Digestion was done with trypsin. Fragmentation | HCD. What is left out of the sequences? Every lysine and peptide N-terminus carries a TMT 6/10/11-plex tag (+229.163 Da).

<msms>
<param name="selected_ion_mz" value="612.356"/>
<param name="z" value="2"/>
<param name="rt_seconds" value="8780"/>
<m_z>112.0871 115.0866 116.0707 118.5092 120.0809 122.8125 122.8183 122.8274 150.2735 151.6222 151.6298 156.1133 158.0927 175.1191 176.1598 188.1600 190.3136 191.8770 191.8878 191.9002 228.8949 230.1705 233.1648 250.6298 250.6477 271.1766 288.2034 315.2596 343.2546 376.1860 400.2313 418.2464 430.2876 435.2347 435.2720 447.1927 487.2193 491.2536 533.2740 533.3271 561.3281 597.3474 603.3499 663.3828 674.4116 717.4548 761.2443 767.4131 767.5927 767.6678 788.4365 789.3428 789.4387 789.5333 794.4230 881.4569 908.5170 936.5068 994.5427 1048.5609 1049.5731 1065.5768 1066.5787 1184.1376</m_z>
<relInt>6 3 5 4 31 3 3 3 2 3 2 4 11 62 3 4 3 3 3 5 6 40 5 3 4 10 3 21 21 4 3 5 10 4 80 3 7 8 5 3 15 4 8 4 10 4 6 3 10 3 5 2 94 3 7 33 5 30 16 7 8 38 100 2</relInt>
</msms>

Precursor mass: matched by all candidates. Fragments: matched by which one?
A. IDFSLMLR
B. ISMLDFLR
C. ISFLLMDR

Option B.

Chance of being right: 99%
Labelled peaks: 175.1191 y1 +R, 288.2034 y2 +L, 435.2720 y3 +F, 663.3828 y5 +LD, 794.4230 y6 +M, 881.4569 y7 +S, 343.2546 b1 +I, 430.2876 b2 +S, 561.3281 b3 +M, 674.4116 b4 +L, 789.4387 b5 +D, 936.5068 b6 +F, 158.0927 y1-NH3, 271.1766 y2-NH3, 418.2464 y3-NH3, 533.2740 y4-NH3, 315.2596 a1, 533.3271 a3, 908.5170 a6, 603.3499 p-H2O 2+, 376.1860 internal LDF, 447.1927 internal SMLD, 112.0871 immonium R-NH3, 120.0809 immonium F, 230.1705 tag ion